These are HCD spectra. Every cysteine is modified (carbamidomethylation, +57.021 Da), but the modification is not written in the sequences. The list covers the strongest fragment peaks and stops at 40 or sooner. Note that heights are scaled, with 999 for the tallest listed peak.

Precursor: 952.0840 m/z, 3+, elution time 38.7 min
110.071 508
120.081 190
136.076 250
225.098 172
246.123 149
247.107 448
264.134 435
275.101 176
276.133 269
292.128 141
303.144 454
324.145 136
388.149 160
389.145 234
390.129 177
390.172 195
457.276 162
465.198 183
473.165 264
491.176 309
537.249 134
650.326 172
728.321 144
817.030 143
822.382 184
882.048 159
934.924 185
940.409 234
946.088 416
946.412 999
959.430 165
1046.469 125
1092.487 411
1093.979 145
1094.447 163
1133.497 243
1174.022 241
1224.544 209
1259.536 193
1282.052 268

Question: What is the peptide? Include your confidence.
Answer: {"QYDTYGEEGLKDGHQSSHGDIFSHF": "99%"}

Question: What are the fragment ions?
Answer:
imm. H 110.071
imm. F 120.081
imm. Y 136.076
int. SH 225.098
a2 264.134
b2-NH3 275.101
b2 292.128
y2 303.144
b3-H2O 389.145
b3-NH3 390.129
y3 390.172
b4-NH3 491.176
y4 537.249
y5 650.326
y13++ 728.321
y7 822.382
y17++ 934.924
p-H2O+++ 946.088
p-NH3+++ 946.412
y8 959.430
y9 1046.469
y20++ 1092.487
b20-NH3++ 1094.447
y10 1133.497
y21++ 1174.022
y22++ 1224.544
y23++ 1282.052